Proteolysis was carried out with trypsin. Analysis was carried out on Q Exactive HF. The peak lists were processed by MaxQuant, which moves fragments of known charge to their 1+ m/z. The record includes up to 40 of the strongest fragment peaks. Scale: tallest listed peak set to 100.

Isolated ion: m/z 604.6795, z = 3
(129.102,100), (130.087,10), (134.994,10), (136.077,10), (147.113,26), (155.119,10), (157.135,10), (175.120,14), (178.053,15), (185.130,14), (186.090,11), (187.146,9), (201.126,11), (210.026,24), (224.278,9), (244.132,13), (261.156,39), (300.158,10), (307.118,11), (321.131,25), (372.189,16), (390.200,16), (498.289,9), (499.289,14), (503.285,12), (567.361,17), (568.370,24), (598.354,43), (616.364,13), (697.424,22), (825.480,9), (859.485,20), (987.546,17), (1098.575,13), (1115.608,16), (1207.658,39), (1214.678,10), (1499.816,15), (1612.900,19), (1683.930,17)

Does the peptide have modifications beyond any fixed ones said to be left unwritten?
No, none.

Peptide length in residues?
Residues: 16.

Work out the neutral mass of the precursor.
The m/z less the proton mass (1.00728), all multiplied by 3, is 1811.017 Da.

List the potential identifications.
KALADVVQQDKLIENK
Reliability: 99%

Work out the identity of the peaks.
y1 147.113; y2 261.156; y3 390.200; y4 503.285; y5 616.364; y7 859.485; y8 987.546; y9 1115.608; y10 1214.678; y13 1499.816; y14 1612.900; y15 1683.930; b5 499.289; b6 598.354; b7 697.424; b8 825.480; y1-H2O 129.102; y1-NH3 130.087; y2-NH3 244.132; y3-H2O 372.189; y9-NH3 1098.575; int. AL-CO 157.135; int. AL 185.130; int. LAD 300.158

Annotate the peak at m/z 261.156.
m/z 261.156 is due to y2, that is, the last 2 residues (NK), charge 1+.

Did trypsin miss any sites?
2 altogether: after K1 and K11.

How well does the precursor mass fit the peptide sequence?
The theoretical m/z is 604.6790, which gives an error of +0.8 ppm.

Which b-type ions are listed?
b5, b6, b7 and b8.